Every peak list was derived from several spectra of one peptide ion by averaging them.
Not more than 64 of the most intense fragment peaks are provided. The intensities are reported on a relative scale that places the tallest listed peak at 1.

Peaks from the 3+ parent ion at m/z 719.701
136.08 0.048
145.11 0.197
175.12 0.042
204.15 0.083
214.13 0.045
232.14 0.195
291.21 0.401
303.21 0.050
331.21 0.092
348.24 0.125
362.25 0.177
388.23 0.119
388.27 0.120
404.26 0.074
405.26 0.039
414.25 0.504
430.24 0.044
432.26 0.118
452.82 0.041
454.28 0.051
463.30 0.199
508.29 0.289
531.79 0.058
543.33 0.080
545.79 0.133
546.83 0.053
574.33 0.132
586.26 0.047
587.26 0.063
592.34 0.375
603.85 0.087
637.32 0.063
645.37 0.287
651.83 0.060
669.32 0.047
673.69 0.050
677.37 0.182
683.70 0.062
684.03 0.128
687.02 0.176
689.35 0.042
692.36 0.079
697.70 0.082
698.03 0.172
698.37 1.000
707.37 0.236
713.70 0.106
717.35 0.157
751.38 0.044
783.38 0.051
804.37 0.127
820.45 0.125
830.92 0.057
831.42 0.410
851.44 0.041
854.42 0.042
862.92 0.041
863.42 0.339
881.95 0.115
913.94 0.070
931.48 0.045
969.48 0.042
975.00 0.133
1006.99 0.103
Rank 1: [+144.1021]-SVTPC[+57.0215]DM[+15.9949]NK[+144.1021]LDETAK[+144.1021]
Confidence: 99%
PTMs: an iTRAQ 4-plex tag on the N-terminus, carbamidomethylation on C5, oxidation on M7, an iTRAQ 4-plex tag on K9 and an iTRAQ 4-plex tag on K15
Molecular formula: C81[13C]9H153N22[15N]3O31S2
Matched intensity: 69%
Protein match: Glideosome-associated protein 45 (GAP45, Q8I5I8)
Taxon: Plasmodium falciparum
Order not shown by the fragments: P4-D6
Peak annotations: precursor-CH4SO(3+) 698.37, b3-H2O 414.25, y12-CH4SO(2+) 831.42, y1 291.21, y4 592.34, y12(2+) 863.42, y9-CH4SO(2+) 645.37, y5 707.37, y3 463.30, cleaved tag 145.11, b1 232.14, y9(2+) 677.37, y2 362.25, b10-NH3(2+) 717.35, y4-H2O 574.33, b6 804.37, y6 820.45, b3 432.26, y13-CH4SO(2+) 881.95, precursor-H2O(3+) 713.70, b2 331.21, y8(2+) 603.85, a1 204.15, a3 404.26, y13(2+) 913.94, y7(2+) 546.83, b11(2+) 783.38, a2 303.21, b9(2+) 669.32, y12-H2O(2+) 854.42, a3 isotope 405.26

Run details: Source species: Plasmodium falciparum. Spectra were acquired by HCD fragmentation.